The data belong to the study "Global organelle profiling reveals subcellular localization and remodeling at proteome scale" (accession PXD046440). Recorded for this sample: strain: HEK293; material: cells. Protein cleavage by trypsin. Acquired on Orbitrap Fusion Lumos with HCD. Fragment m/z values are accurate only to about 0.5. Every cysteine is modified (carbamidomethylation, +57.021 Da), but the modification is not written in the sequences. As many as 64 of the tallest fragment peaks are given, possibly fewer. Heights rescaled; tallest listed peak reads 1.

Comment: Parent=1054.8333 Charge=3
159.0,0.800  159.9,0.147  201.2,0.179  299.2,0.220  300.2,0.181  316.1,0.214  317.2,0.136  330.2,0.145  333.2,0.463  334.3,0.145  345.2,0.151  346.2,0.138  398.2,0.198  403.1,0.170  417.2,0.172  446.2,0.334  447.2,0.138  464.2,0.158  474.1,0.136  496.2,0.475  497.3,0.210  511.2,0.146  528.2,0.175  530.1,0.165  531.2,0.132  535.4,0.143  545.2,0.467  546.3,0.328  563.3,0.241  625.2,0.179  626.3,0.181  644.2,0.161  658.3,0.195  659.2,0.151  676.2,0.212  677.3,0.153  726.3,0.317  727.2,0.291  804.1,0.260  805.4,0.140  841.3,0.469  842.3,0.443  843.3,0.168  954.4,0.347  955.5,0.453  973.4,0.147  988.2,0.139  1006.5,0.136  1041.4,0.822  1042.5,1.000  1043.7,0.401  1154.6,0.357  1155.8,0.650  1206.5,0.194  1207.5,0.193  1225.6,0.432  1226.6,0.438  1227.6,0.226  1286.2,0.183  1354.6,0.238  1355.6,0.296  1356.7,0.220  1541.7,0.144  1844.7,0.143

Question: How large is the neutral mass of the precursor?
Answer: By the relation M = (m/z − 1.00728) × 3, M is 3161.478 Da.

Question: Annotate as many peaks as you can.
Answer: 333.2 is y2; 496.2 is y3; 625.2 is y4; 726.3 is y5; 841.3 is y6; 954.4 is y7; 1041.4 is y8; 1154.6 is y9; 1225.6 is y10; 1354.6 is y11; 464.2 is b4; 563.3 is b5; 676.2 is b6; 1006.5 is b10; 1206.5 is b12; 316.1 is y2-NH3; 345.2 is b3-H2O; 446.2 is b4-H2O; 545.2 is b5-H2O; 658.3 is b6-H2O; 159.0 is immonium W; 497.3 is y3 iso1

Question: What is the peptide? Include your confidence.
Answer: FSQTVLGADSEALTDSWEALSLDTEYWK (0.99)

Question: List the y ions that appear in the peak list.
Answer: y2, y3, y4, y5, y6, y7, y8, y9, y10 and y11.

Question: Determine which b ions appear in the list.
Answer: b4, b5, b6, b10 and b12.